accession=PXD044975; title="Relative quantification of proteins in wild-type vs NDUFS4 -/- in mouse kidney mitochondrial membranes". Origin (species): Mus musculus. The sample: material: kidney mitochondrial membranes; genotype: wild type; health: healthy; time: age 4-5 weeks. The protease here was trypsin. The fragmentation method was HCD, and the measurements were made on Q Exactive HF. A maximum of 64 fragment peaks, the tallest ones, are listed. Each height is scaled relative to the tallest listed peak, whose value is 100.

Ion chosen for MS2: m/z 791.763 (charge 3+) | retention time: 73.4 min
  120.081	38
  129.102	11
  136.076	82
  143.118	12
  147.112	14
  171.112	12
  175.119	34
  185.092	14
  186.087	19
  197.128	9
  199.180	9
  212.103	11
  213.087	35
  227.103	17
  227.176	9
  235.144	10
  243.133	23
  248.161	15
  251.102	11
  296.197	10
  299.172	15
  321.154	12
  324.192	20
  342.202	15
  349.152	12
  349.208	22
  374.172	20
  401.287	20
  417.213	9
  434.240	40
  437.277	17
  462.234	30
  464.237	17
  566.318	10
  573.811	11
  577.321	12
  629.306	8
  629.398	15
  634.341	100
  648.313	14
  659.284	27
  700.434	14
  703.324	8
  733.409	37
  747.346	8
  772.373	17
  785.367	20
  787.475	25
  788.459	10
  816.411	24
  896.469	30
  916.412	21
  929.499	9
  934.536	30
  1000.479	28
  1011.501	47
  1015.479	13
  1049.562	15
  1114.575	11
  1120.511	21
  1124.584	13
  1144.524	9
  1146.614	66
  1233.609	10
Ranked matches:
1. IPEFN[+0.9840]TIIGQLPDFSAIDLIR (95%)
Elemental formula: C110H173N25O33
Backbone bonds with an ion: 11 of 20
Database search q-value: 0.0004
Species: Mus musculus
Fragment annotation:
m/z 120.08: F immonium
m/z 175.12: y1
m/z 299.17: int(IGQ)
m/z 342.20: int(IDL)
m/z 374.17: int(PEF)
m/z 401.29: y3
m/z 573.81: y10++
m/z 629.40: y5
m/z 700.43: y6
m/z 703.32: b6
m/z 816.41: b7
m/z 929.50: b8
m/z 934.54: y8
m/z 1049.56: y9
m/z 1114.58: b10
m/z 1146.61: y10